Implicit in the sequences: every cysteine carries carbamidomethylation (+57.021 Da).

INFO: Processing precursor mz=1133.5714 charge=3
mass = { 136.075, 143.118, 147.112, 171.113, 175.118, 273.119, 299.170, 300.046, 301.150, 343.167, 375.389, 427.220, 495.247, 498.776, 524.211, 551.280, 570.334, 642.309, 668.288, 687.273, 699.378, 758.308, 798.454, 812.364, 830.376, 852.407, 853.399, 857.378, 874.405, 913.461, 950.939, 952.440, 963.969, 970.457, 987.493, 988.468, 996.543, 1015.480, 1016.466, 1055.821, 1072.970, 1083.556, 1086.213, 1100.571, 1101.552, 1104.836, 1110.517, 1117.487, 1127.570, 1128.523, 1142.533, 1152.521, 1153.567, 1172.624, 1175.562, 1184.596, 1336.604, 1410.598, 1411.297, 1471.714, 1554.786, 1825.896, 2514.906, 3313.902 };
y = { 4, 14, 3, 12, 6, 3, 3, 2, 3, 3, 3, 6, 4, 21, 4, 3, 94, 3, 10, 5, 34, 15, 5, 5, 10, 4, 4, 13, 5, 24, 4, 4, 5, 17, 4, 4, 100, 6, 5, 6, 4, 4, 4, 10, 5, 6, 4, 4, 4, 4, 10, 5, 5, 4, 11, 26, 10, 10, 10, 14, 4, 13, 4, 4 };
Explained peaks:
y1: 175.118
y5: 570.334
y6: 699.378
y7: 798.454
y9: 996.543
y9 2+: 498.776
y10: 1127.570
y11: 1184.596
y14: 1471.714
y18: 1825.896
y18 2+: 913.461
y19 2+: 963.969
b3: 273.119
b9: 874.405
b10: 987.493
b11: 1100.571
b6-NH3: 524.211
b7-NH3: 687.273
b8-NH3: 758.308
b9-NH3: 857.378
b10-NH3: 970.457
b11-NH3: 1083.556
b16-H2O: 1554.786
internal-AV-CO: 143.118
internal-AV: 171.113
internal-GLQ: 299.170
internal-ATQ: 301.150
internal-PTVE: 427.220
Imm-Y: 136.075
Possible sequences:
1. QGSPNGYAVLLATQATPSGLGTEGMPTVEPGLQR picked at isotope +1 - 0.90
Modifications: none
Chemical formula: C146H237N41O50S
Theoretical neutral mass: 3396.6984 Da
Bonds covered: 14 of 33
Taxon: Homo sapiens
Residues whose order the peaks leave open: Q1-S3, P4-V9, A12-A15, P17-L20, G21-E23, P26-T27, P30-Q33

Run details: The sample is from Homo sapiens. The protease used was trypsin. Acquired with HCD fragmentation.